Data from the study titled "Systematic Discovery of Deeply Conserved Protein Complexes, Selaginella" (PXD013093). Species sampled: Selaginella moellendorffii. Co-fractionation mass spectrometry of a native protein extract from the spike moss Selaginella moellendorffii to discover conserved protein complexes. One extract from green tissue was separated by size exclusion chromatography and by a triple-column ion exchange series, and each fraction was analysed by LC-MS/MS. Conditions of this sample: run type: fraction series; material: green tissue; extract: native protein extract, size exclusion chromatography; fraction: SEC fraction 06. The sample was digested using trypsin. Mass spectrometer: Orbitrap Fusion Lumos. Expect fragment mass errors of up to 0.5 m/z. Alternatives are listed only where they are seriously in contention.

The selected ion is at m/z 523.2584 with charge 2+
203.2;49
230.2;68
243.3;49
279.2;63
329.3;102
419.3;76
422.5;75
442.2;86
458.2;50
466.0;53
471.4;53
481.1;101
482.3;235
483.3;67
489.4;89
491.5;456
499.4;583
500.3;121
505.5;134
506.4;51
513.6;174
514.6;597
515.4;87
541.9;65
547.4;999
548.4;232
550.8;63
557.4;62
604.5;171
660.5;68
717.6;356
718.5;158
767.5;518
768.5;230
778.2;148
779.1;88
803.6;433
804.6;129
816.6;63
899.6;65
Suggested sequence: DNVGLPGM[Oxidation]AR
Confidence: high
Modifications: oxidation on M8
Calculated mass: 1044.5022 Da
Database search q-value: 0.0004
Order not fixed by the main ion series: P6-R10
Ions assigned: 547.4 -> y5, 660.5 -> y6, 717.6 -> y7, 816.6 -> y8, 466.0 -> y9++, 230.2 -> b2, 329.3 -> b3, 499.4 -> b5, 482.3 -> b5-NH3, 471.4 -> a5, 514.6 -> precursor-H2O++, 483.3 -> b5-NH3 M+1, 500.3 -> b5 M+1, 548.4 -> y5 M+1, 718.5 -> y7 M+1